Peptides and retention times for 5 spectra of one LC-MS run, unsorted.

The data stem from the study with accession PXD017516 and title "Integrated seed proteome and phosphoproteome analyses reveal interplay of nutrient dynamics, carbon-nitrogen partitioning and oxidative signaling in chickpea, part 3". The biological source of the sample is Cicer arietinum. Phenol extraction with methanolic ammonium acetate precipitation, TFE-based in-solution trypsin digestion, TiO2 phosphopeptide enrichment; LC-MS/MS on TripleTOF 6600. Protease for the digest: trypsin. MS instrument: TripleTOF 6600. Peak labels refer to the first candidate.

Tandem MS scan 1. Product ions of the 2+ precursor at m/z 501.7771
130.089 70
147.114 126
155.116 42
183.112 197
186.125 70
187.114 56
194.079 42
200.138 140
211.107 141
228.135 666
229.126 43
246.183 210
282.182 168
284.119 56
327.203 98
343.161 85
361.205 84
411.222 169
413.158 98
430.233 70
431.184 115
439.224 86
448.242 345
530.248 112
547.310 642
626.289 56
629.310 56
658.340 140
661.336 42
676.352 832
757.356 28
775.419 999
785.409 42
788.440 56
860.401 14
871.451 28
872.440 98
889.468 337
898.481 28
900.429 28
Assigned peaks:
147.114 → y1
200.138 → a2
211.107 → b2-NH3
228.135 → b2
246.183 → y2
327.203 → b3
343.161 → internal NVE
361.205 → y3
430.233 → y4-H2O
439.224 → b4-NH3
448.242 → y4
547.310 → y5
658.340 → y6-H2O
676.352 → y6
775.419 → y7
871.451 → y8-H2O
872.440 → y8-NH3
889.468 → y8
Top candidate: LNVEVSDVK
Posterior probability: 0.99
Close rivals: none
RT (min): 22.1

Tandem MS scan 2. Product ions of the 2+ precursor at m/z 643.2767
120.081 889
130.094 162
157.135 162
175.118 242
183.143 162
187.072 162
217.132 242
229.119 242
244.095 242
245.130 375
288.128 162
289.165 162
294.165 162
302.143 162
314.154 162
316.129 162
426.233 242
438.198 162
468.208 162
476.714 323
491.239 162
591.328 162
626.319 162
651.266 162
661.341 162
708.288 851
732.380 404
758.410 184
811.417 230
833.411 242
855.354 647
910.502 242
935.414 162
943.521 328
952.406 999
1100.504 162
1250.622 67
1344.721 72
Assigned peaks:
120.081 → immonium F
175.118 → y1
187.072 → b2
217.132 → internal FP-CO
245.130 → internal FP
289.165 → y2
316.129 → b3-H2O
476.714 → y8(2+)
491.239 → y4
651.266 → y5
708.288 → y6
855.354 → y7
952.406 → y8
Top candidate: ADFPFGC(+57.02)AMNR
Posterior probability: 0.99
Close rivals: none
RT (min): 30.0

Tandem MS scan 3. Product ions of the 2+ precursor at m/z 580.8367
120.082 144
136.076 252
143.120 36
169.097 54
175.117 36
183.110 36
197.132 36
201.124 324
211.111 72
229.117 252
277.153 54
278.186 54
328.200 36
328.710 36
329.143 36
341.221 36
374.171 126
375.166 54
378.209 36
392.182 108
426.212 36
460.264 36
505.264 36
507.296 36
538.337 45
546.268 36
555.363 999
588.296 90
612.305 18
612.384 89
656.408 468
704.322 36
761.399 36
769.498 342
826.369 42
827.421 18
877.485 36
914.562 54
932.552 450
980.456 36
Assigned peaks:
136.076 → immonium Y
169.097 → internal PA
175.117 → y1
201.124 → a2
211.111 → b2-H2O
229.117 → b2
277.153 → internal YL
278.186 → y5(2+)
328.710 → y6(2+)
374.171 → b3-H2O
392.182 → b3
505.264 → b4
538.337 → y5-NH3
555.363 → y5
588.296 → b5-H2O
656.408 → y6
769.498 → y7
914.562 → y8-H2O
932.552 → y8
Top candidate: EVYLTPAVLR
Posterior probability: 0.99
Close rivals: none
RT (min): 30.0

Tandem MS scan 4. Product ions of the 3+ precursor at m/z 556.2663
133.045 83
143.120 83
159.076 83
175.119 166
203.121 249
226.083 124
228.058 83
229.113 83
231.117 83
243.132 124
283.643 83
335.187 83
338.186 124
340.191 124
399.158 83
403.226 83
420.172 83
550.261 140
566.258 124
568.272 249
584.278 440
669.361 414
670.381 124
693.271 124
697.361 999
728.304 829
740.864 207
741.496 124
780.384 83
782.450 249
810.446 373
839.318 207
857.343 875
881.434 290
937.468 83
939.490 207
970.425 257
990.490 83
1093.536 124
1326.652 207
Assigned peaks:
175.119 → y1
243.132 → internal IE
283.643 → b6-H2O(2+)
338.186 → y2
420.172 → y6-H2O(2+)
550.261 → b10(2+)
566.258 → b6-H2O
568.272 → y4
584.278 → b6
697.361 → b7
728.304 → y5
782.450 → a8
810.446 → b8
857.343 → y6
939.490 → b9
970.425 → y7
Top candidate: RGEGPSLIEC(+57.02)ETYR
Posterior probability: 0.99
Close rivals: none
RT (min): 23.2

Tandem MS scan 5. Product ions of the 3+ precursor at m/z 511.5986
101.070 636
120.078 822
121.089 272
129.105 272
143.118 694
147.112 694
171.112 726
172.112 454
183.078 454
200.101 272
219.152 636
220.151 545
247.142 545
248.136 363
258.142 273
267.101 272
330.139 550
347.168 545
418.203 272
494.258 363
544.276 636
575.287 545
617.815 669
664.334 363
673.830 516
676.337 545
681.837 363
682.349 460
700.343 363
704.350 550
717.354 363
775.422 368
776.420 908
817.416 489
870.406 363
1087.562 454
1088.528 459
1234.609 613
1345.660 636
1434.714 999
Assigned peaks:
101.070 → immonium Q
120.078 → immonium F
143.118 → a2
147.112 → y1
171.112 → b2
200.101 → internal AQ
258.142 → y2-NH3
347.168 → internal AQF
418.203 → internal AQFA
544.276 → y9(2+)
575.287 → y4
617.815 → y10(2+)
681.837 → y11(2+)
717.354 → y12(2+)
817.416 → y6
1087.562 → y9
1234.609 → y10
1345.660 → y11-NH3
Top candidate: VAQFAAQLEHYQK
Posterior probability: 0.99
Close rivals: none
RT (min): 24.9